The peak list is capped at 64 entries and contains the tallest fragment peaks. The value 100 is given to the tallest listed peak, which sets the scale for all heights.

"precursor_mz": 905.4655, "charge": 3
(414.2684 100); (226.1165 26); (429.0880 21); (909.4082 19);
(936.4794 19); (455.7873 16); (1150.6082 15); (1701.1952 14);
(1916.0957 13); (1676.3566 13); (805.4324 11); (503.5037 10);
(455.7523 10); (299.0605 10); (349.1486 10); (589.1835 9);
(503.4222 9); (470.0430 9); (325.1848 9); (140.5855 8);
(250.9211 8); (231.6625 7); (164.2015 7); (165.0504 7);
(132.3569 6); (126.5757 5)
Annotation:
ion	m/z
y4	414.27
y7 +EYV	805.43
y8 +M	936.48
y10 +LT	1150.61
int(PQV)	325.18
Putative peptide: VPSIYWEYTTPQVLTMEYVPGIK
Assignment confidence: 60%

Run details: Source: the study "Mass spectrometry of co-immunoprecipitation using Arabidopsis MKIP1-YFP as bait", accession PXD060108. The analysed material came from Arabidopsis thaliana. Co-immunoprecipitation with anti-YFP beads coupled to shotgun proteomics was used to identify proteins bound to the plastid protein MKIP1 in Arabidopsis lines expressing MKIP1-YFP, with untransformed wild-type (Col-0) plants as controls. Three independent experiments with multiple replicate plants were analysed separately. Conditions of this sample: strain: Col-0; extract: anti-YFP co-immunoprecipitate. Proteins were proteolysed with trypsin. Data were collected on Q Exactive. Fragment m/z values are singly charged equivalents where a charge could be assigned, and as recorded otherwise.